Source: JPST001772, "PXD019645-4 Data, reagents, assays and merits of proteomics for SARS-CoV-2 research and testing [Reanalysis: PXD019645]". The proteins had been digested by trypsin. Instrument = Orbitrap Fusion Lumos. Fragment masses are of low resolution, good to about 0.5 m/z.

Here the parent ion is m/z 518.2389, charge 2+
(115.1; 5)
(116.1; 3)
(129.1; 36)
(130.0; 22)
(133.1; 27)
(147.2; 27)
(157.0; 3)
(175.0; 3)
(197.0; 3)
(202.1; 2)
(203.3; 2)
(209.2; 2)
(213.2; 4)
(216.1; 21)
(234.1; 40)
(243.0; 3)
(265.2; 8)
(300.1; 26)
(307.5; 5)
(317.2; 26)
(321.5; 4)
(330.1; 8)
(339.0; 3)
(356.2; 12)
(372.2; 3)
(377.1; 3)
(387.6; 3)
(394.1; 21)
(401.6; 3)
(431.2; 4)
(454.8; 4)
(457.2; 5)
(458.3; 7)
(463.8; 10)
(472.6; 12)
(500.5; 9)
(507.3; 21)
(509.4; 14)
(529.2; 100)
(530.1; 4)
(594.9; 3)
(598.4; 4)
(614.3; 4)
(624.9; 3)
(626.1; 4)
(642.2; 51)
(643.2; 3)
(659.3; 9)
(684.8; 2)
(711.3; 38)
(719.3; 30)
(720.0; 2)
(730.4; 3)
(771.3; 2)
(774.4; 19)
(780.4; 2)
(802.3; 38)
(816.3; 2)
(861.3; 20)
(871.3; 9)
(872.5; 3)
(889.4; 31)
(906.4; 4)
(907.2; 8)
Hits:
#1 C[+57.0215]RPDLC[+57.0215]SK	95%
PTMs: carbamidomethylation on C1 and carbamidomethylation on C6 | Explained intensity: 69% | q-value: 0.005 | Measured neutral mass: 1034.463 Da | Residues the ladder does not order: C1-R2, P3-D4
Fragment matches:
  147.2 y1 +K
  234.1 y2 +S
  394.1 y3 +C[+57.0215]
  507.3 y4 +L
  719.3 y6 +PD
  317.2 b2 +C[+57.0215]R
  529.2 b4 +PD
  265.2 b4^2
  642.2 b5 +L
  802.3 b6 +C[+57.0215]
  889.4 b7 +S
  129.1 y1-18
  216.1 y2-18
  377.1 y3-17
  300.1 b2-17
  871.3 b7-18
  133.1 a1
  614.3 a5
  774.4 a6
  509.4 precursor-18^2
  530.1 b4 M+1
  643.2 b5 M+1